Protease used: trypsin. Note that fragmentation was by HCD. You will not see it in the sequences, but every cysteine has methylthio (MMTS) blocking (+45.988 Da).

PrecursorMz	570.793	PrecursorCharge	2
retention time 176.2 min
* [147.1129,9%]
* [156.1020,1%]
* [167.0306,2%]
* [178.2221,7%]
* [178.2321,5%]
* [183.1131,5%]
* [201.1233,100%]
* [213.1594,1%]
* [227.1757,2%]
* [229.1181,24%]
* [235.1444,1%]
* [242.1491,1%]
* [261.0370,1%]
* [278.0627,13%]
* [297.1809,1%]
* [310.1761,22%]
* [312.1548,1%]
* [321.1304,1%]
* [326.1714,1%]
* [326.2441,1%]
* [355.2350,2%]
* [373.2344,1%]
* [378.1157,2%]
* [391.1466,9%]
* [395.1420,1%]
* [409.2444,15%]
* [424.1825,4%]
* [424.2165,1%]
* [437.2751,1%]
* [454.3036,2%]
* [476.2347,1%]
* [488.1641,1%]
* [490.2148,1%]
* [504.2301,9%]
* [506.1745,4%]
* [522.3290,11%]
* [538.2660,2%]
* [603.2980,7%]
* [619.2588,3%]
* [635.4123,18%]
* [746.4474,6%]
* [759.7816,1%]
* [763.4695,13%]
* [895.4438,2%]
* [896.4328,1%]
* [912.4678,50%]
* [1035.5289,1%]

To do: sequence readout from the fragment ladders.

Converting the precursor at m/z 570.793 (2+) to neutral mass gives 1139.571 Da.

y fragments, read from the C-terminus, starting with one water and one proton (19.018):
y1 147.1129: +128.0951 = K
y2 310.1761: +163.0632 = Y
y3 409.2444: +99.0683 = V
y4 522.3290: +113.0846 = L/I
y5 635.4123: +113.0833 = L/I
y6 763.4695: +128.0572 = Q
y7 912.4678: +148.9983 = C(+45.99)
Step from the last y ion to MH+: 228.11 = a mass that would fit D + L/I, or E + V, or M + P

Stepping through the b ions from the N-terminus, beginning from a proton (1.007):
b2 229.1181: +228.1108 = a mass that would fit D + L/I, or E + V, or M + P
b3 378.1157: +148.9976 = C(+45.99)
b4 506.1745: +128.0588 = Q
b5 619.2588: +113.0843 = L/I

Putting the steps together: <gap 228.1108>CQLLVYK. This is not a full sequence. L is written for L/I.

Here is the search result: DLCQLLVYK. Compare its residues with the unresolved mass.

- DL: calculated 228.111, observed 228.1108
Calculated mass 1139.572 Da; observed 1139.571 Da.

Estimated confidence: high
Identified fragments: 147.1129 (y1) | 310.1761 (y2) | 409.2444 (y3) | 522.3290 (y4) | 635.4123 (y5) | 763.4695 (y6) | 912.4678 (y7) | 229.1181 (b2) | 378.1157 (b3) | 506.1745 (b4) | 619.2588 (b5) | 746.4474 (y6-NH3) | 895.4438 (y7-NH3) | 488.1641 (b4-H2O) | 201.1233 (a2) | 213.1594 (int. LV) | 227.1757 (int. LL) | 242.1491 (int. QL) | 278.0627 (int. CQ) | 326.2441 (int. LLV) | 355.2350 (int. QLL) | 391.1466 (int. LCQ) | 454.3036 (int. QLLV) | 504.2301 (int. LCQL)